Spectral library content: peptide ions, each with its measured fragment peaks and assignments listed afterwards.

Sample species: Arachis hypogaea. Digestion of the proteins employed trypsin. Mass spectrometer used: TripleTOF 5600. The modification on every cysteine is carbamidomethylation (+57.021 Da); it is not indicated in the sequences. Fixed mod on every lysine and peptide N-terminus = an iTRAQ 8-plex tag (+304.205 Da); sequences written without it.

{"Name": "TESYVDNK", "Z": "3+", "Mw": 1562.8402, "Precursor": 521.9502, "ms2": [[110.07, 280], [136.08, 999, "imm. Y"], [138.04, 155], [140.05, 113], [141.10, 170], [143.10, 138], [143.11, 97], [145.10, 107], [145.11, 198], [147.11, 89], [153.11, 164], [159.11, 154], [160.09, 110], [161.11, 102], [163.11, 113], [175.12, 118], [201.18, 546], [203.18, 133], [203.19, 99], [205.19, 89], [219.18, 107], [219.20, 250], [262.15, 105], [305.22, 219], [322.23, 75], [323.23, 186], [330.15, 77], [362.22, 84], [388.25, 121], [388.27, 89], [406.27, 81], [420.23, 73], [451.31, 393, "y1"], [461.31, 59], [468.27, 65], [491.27, 93], [507.27, 65], [507.31, 128, "a2"], [517.29, 83, "b2-H2O"], [535.27, 83], [535.30, 238, "b2"], [535.32, 97], [565.34, 65], [565.36, 237, "y2"], [576.32, 97], [586.31, 83], [592.33, 93], [594.32, 65], [604.29, 191], [604.31, 301], [604.33, 304, "b3-H2O"], [621.34, 65], [622.31, 394], [622.34, 264, "b3"], [676.36, 73], [680.37, 131], [680.40, 122, "y3"], [739.41, 93], [757.40, 178], [767.38, 106, "b4-H2O"], [785.37, 147], [785.40, 113, "b4"], [979.53, 81], [999.49, 73, "b6"]]}
Confidence: very strong, 99%

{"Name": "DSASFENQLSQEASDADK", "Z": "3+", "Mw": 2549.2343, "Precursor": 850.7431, "ms2": [[110.07, 364], [143.10, 267], [145.11, 229], [147.11, 215], [163.11, 306], [175.12, 189], [201.18, 601], [203.18, 269], [219.19, 191], [219.20, 306], [223.20, 216], [226.09, 229], [243.12, 286], [305.21, 227], [305.22, 171], [312.12, 209], [323.22, 253], [324.17, 171], [345.15, 228], [420.23, 999, "b1"], [451.31, 172], [451.32, 860, "y1"], [451.34, 172], [507.26, 173, "b2"], [507.28, 209], [550.30, 196, "a3"], [566.33, 388, "y2"], [566.36, 227], [578.30, 365, "b3"], [578.34, 195], [637.35, 306], [637.37, 192, "y3"], [637.40, 326], [647.32, 688, "b4-H2O"], [648.82, 171], [665.30, 228], [665.33, 306], [665.34, 325, "b4"], [752.39, 342], [752.42, 268, "y4"], [784.40, 175], [794.40, 382, "b5-H2O"], [812.40, 211, "b5"], [812.44, 171], [813.42, 254], [839.43, 518, "y5"], [839.47, 210], [910.47, 478, "y6"], [910.51, 229], [941.41, 265], [941.43, 306], [941.45, 326, "b6"], [941.48, 462], [1039.52, 306, "y7"], [1055.47, 457, "b7"], [1055.52, 262], [1072.50, 207], [1167.59, 189, "y8"], [1183.51, 325], [1183.55, 915, "b8"], [1183.58, 228], [1254.59, 232, "y9"], [1296.62, 406, "b9"], [1366.66, 199, "b10-NH3"]]}
Confidence: very strong, 99%

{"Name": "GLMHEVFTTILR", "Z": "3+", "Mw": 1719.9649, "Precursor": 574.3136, "ms2": [[110.07, 999, "imm. H"], [111.08, 147], [136.08, 401], [159.10, 178], [160.09, 148], [175.12, 193, "y1"], [187.14, 134], [201.18, 253], [229.12, 133, "int EV"], [239.12, 163], [259.09, 193], [259.10, 179], [267.11, 148], [271.18, 158], [305.21, 238, "cleaved tag"], [314.15, 133], [323.22, 82], [332.16, 135], [333.17, 88], [349.25, 148], [358.22, 122], [362.23, 789, "b1"], [362.25, 208], [376.18, 77], [406.26, 78], [418.30, 89], [420.24, 148], [445.22, 162], [447.31, 163], [447.33, 473, "a2"], [451.31, 355], [474.32, 133], [475.31, 957, "b2"], [475.35, 113], [502.33, 81, "y4"], [505.30, 77], [516.24, 126], [518.33, 89], [539.32, 89], [546.36, 93], [548.37, 111], [578.36, 289, "a3"], [603.38, 315, "y5"], [605.35, 88], [606.35, 805, "b3"], [606.38, 450], [607.33, 122], [633.40, 97], [697.39, 110], [715.41, 78, "a4"], [743.39, 136], [743.43, 167, "b4"], [743.44, 102], [750.46, 296, "y6"], [751.48, 133], [849.51, 594, "y7"], [872.44, 298, "b5"], [872.48, 193], [971.52, 107, "b6"], [978.55, 357], [978.57, 194, "y8"], [978.60, 89], [1115.62, 89, "y9"], [1720.99, 223]]}
Confidence: very strong, 99%

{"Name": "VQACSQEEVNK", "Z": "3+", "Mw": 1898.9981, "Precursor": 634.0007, "ms2": [[110.07, 167], [133.04, 260, "imm. C(cam)"], [139.09, 170], [141.10, 152], [143.10, 249], [145.11, 128], [147.11, 194], [163.11, 232], [201.18, 358], [201.19, 285], [203.18, 195], [205.19, 146], [216.10, 146], [219.20, 496], [221.20, 201], [228.12, 135], [241.08, 337], [246.12, 128], [258.11, 129], [304.23, 122], [305.21, 506, "cleaved tag"], [330.15, 326], [345.13, 146], [370.12, 122], [376.13, 97, "int CSQ"], [376.28, 201, "a1"], [404.26, 236], [404.28, 999, "b1"], [421.15, 97], [451.30, 325], [451.32, 482, "y1"], [467.26, 98], [504.34, 154, "a2"], [505.21, 97], [532.32, 142], [532.33, 451], [532.34, 128, "b2"], [532.36, 236], [548.34, 170, "y2-NH3"], [565.34, 121], [565.36, 861, "y2"], [565.39, 194], [575.38, 152, "a3"], [603.37, 691, "b3"], [603.40, 104], [664.43, 469, "y3"], [672.38, 240], [673.40, 122], [687.26, 97], [763.38, 312], [763.42, 319, "b4"], [775.48, 80], [776.37, 79], [790.32, 79], [793.44, 225], [793.50, 146], [832.41, 159, "b5-H2O"], [850.43, 146, "b5"], [922.51, 146, "y5"], [978.49, 462, "b6"], [1107.56, 191], [1108.54, 121], [1236.52, 104], [1236.63, 104]]}
Confidence: very strong, 99%

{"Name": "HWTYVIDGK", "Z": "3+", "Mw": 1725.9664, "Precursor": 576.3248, "ms2": [[110.07, 167, "imm. H"], [130.07, 453], [136.08, 246, "imm. Y"], [141.09, 45], [141.10, 52], [143.11, 98], [145.10, 86], [145.11, 89], [147.11, 126], [159.09, 722, "imm. W"], [201.18, 452], [203.18, 99], [205.19, 77], [219.20, 255], [221.19, 54], [223.20, 51], [225.11, 42], [235.15, 62], [237.12, 67], [237.13, 62], [253.10, 66], [290.16, 45], [305.22, 179], [414.27, 332, "a1"], [433.19, 55], [437.74, 76], [441.29, 44], [442.27, 999, "b1"], [442.29, 121], [451.31, 106, "y1"], [508.34, 380, "y2"], [582.30, 87], [582.32, 175], [582.33, 94], [582.35, 43], [594.33, 44], [600.35, 128, "a2"], [612.34, 44], [623.36, 457, "y3"], [623.40, 45], [628.35, 49], [628.35, 142, "b2"], [628.36, 50], [683.39, 51], [685.36, 59], [685.37, 106], [711.37, 116], [711.39, 374, "b3-H2O"], [729.39, 82], [729.40, 342, "b3"], [736.42, 46], [736.45, 228, "y4"], [736.49, 43], [820.43, 41], [835.49, 55], [846.46, 94], [864.47, 66], [874.43, 45], [874.44, 117, "b4-H2O"], [892.46, 118, "b4"], [892.47, 90], [991.53, 42, "b5"], [991.53, 72], [1160.63, 113]]}
Confidence: very strong, 99%